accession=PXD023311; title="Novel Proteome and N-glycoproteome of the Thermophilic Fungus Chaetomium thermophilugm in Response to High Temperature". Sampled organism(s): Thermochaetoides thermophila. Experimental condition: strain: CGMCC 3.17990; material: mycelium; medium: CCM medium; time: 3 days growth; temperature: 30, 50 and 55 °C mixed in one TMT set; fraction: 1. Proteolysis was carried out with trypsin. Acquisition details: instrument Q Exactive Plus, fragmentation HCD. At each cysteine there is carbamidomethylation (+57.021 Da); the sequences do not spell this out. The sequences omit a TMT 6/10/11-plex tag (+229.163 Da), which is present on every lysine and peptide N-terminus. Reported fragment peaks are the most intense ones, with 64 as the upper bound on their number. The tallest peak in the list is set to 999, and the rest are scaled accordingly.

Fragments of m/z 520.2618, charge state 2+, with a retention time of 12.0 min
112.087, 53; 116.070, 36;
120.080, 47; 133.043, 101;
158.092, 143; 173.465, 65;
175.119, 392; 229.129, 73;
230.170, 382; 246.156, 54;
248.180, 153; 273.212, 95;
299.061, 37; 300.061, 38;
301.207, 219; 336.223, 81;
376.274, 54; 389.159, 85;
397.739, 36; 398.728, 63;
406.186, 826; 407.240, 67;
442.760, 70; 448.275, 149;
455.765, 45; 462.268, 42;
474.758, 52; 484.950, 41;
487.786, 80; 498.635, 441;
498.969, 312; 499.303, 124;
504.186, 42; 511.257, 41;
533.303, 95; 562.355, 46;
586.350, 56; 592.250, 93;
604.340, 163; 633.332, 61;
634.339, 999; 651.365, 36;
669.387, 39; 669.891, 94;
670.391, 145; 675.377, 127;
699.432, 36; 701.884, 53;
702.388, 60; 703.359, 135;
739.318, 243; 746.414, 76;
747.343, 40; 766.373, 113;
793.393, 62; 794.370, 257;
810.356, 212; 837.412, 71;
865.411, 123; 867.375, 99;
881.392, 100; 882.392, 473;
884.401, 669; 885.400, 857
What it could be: {"AFADCAR": "98%"}
Modifications: only the fixed ones
Molecular formula: C41[13C]4H71N12[15N]O13S
Theoretical neutral mass: 1038.5120 Da
Explained intensity: 45%
Bonds covered: 5 of 6
From protein: COX assembly mitochondrial protein (CTHT_0060600, G0SF29)
Protein positions: 56-62
Species: Chaetomium thermophilum
Measured neutral mass: 1038.509 Da
Order taken from the database: A3-D4
Ion assignments: immonium R-NH3 = 112.087; immonium F = 120.080; immonium C(cam) = 133.043; y1-NH3 = 158.092; y1 = 175.119; y2-NH3 = 229.129; intact tag = 230.170; y2 = 246.156; a1 = 273.212; b1 = 301.207; y3-NH3 = 389.159; y3 = 406.186; b2 = 448.275; y4-NH3 = 504.186; parent-H2O++ = 511.257; y5 = 592.250; b4 = 634.339; y6 = 739.318; a5 = 766.373; b5 = 794.370; a6 = 837.412; b6 = 865.411